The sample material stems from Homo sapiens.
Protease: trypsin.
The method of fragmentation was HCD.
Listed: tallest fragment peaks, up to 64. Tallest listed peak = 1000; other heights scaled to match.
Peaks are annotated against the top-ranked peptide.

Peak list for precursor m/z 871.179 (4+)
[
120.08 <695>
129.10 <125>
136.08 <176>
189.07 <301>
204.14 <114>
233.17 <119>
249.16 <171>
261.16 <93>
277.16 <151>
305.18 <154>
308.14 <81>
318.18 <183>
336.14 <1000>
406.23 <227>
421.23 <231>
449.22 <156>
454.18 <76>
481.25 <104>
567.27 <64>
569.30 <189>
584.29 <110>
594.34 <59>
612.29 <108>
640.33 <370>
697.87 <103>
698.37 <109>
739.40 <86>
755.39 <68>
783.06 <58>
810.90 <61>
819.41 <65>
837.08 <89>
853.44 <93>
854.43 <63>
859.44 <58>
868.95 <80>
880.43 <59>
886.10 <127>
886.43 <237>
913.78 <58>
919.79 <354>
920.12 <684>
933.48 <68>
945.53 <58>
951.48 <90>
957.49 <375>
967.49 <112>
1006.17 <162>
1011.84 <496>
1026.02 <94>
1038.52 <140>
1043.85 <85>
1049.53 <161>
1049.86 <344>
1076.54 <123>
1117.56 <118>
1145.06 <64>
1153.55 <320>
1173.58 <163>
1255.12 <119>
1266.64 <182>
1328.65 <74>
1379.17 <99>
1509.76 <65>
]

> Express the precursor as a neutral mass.
Using (m/z − 1.00728) × 4, the mass is 3480.687 Da.

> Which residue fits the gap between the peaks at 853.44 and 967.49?
Observed 114.05, residue mass 114.04, matched to asparagine (N).

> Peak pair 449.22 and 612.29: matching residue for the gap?
The distance between the peaks is 163.07, which fits the residue mass of tyrosine (Y), 163.06.

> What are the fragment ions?
120.08 imm(F); 129.10 y1-H2O; 136.08 imm(Y); 189.07 b2; 204.14 y2; 233.17 internal FL-CO; 249.16 internal LY-CO; 261.16 internal FL; 277.16 internal LY; 305.18 y3; 308.14 a3; 318.18 internal GFL; 336.14 b3; 406.23 y4; 421.23 a4; 449.22 b4; 481.25 internal GFLY; 569.30 y5; 584.29 a5; 612.29 b5; 640.33 y6; 697.87 y13++; 698.37 y13++ isotope; 739.40 y7; 755.39 y14++; 810.90 y15-NH3++; 819.41 y15++; 837.08 y22+++; 853.44 y8; 868.95 y16++; 886.10 y23+++; 886.43 y23+++ isotope; 919.79 y24+++; 920.12 y24+++ isotope; 957.49 y25+++; 967.49 y9; 1011.84 y26+++; 1026.02 y18++; 1038.52 y10; 1049.53 y27+++; 1049.86 y27+++ isotope; 1076.54 y19++; 1117.56 y29+++; 1145.06 y20++; 1153.55 y11; 1173.58 y21++; 1255.12 y22++; 1266.64 y12; 1328.65 y23++; 1379.17 y24++; 1509.76 y14

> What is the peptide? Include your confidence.
MGFLYLTFYGHTWQVQDKIDANNVAYTTGK
Match confidence: 99%